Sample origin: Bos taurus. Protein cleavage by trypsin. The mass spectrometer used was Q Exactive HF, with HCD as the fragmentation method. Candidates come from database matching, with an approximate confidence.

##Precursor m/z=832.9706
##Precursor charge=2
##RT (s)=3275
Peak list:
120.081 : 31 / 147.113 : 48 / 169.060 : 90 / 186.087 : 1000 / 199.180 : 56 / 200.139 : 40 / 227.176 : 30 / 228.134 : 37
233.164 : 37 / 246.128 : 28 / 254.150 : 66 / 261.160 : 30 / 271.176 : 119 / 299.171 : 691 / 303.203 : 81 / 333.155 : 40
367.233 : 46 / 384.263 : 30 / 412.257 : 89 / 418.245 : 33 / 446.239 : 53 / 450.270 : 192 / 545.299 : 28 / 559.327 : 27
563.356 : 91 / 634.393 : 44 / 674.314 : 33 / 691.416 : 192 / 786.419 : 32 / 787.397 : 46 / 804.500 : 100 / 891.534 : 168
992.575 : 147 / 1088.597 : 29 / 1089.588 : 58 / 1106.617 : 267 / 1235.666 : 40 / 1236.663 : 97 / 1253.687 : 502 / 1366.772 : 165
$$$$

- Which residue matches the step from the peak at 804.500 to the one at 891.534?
  Subtraction gives 87.034, which matches the residue mass of serine (S) (87.032).

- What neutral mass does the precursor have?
  Neutral mass = 2 × (m/z − 1.00728) = 1663.927 Da.

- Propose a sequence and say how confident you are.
  ANIIFNTSLGAIFGVK
Estimated confidence: near certain, 99%

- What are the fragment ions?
  b2: 186.087
b3: 299.171
y12: 1253.687
y11: 1106.617
y4: 450.270
y7: 691.416
y9: 891.534
y13: 1366.772
y10: 992.575
a3: 271.176
y8: 804.500
y12-NH3: 1236.663
y5: 563.356
b2-NH3: 169.060
b4: 412.257
y3: 303.203
y11-NH3: 1089.588
int II-CO: 199.180
y1: 147.113
y6: 634.393
y12-H2O: 1235.666
int NI-CO: 200.139
int NI: 228.134
int IF-CO: 233.164
F immonium: 120.081
int IF: 261.160
a4: 384.263
int II: 227.176
y11-H2O: 1088.597
y11-NH3²⁺: 545.299
b5: 559.327

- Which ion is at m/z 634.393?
  m/z 634.393 is identified as y6, representing the last 6 residues (AIFGVK), charge 1+.

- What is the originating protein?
  Sulfide:quinone oxidoreductase, mitochondrial (SQOR, F1MKF8), residues 225 to 240 (shared; other genes: 1).

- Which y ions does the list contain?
  y1, y3, y4, y5, y6, y7, y8, y9, y10, y11, y12 and y13.